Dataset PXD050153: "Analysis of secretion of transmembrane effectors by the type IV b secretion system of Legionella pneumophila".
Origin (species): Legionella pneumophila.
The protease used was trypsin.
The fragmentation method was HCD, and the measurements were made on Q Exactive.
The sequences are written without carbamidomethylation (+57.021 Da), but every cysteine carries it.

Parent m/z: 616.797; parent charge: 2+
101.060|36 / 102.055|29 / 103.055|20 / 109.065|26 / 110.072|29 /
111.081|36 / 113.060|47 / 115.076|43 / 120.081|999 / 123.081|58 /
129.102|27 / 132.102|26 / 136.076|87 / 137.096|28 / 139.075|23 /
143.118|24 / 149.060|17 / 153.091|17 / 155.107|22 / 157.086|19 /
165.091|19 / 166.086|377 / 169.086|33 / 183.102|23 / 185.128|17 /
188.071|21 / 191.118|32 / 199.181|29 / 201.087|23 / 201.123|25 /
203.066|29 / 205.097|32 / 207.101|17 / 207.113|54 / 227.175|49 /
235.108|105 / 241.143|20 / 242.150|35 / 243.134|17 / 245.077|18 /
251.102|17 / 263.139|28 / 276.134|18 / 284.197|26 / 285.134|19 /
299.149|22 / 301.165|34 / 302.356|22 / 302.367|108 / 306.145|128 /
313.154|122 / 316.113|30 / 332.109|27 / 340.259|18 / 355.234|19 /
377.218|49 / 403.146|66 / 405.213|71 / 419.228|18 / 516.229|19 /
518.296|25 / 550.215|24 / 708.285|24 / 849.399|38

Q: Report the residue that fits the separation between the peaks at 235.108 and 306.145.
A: The spacing of 71.037 matches alanine (A), whose residue mass is 71.037.

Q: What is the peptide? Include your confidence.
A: {"YAAVISDEAFF": 0.99}

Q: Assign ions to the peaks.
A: 102.055 Imm-E, 120.081 Imm-F, 136.076 Imm-Y, 166.086 y1, 201.087 int EA, 201.123 int IS, 203.066 int SD, 207.113 a2, 235.108 b2, 242.150 int AAV, 245.077 int DE, 284.197 int AVI, 306.145 b3, 313.154 y2, 316.113 int DEA, 332.109 int SDE, 355.234 int AAVI, 377.218 a4, 403.146 int SDEA, 405.213 b4, 518.296 b5, 849.399 b8

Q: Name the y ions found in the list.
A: y1 and y2.

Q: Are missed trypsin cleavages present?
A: No.